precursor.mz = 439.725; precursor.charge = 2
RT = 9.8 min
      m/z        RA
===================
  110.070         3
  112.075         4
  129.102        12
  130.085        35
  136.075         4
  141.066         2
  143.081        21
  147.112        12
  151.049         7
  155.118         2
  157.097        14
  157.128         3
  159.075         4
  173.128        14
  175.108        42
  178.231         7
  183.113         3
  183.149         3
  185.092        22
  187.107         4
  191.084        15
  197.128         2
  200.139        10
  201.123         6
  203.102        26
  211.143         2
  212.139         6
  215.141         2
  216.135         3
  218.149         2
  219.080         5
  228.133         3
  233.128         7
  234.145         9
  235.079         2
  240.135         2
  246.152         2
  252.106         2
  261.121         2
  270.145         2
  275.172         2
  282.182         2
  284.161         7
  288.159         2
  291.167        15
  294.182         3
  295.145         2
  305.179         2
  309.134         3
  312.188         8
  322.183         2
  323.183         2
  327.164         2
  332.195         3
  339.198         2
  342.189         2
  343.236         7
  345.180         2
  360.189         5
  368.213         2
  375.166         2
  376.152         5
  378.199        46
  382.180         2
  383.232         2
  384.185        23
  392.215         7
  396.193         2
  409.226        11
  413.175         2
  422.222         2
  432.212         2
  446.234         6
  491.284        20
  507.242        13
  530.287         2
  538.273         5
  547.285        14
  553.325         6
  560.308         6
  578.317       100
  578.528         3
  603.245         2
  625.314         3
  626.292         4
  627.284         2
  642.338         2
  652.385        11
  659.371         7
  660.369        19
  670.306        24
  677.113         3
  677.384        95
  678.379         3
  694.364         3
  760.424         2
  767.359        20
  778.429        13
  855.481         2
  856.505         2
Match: SMLTNGGAK (confidence 90%)
Modified residues: none
Elemental formula: C35H63N11O13S
Calculated monoisotopic mass: 877.4328 Da
Neutral mass: 877.435 Da
Residues the ladder does not order: S1-M2
Peaks accounted for: y1-H2O = 129.102 | y1-NH3 = 130.085 | y1 = 147.112 | a2 = 191.084 | y2-H2O = 200.139 | y2-NH3 = 201.123 | y2 = 218.149 | b2 = 219.080 | y3 = 275.172 | y4 = 332.195 | y5 = 446.234 | y6 = 547.285 | y7 = 660.369
Probably co-isolated: TTVSISGSK (2+), giving b2 = 203.102 | y2 = 234.145 | y3 = 291.167 | y4 = 378.199 | y5 = 491.284 | y6 = 578.317 | y7 = 677.384 | y8 = 778.429

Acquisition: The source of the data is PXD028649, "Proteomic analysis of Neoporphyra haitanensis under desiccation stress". The sample was taken from Pyropia haitanensis. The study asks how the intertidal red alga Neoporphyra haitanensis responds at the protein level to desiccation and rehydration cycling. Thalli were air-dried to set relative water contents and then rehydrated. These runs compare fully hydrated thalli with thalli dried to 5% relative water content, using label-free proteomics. The sample: material: thalli; treatment: desiccation to 5% relative water content. Enzymatic digestion was performed using trypsin. MS/MS on Orbitrap Fusion Lumos, fragmentation by HCD.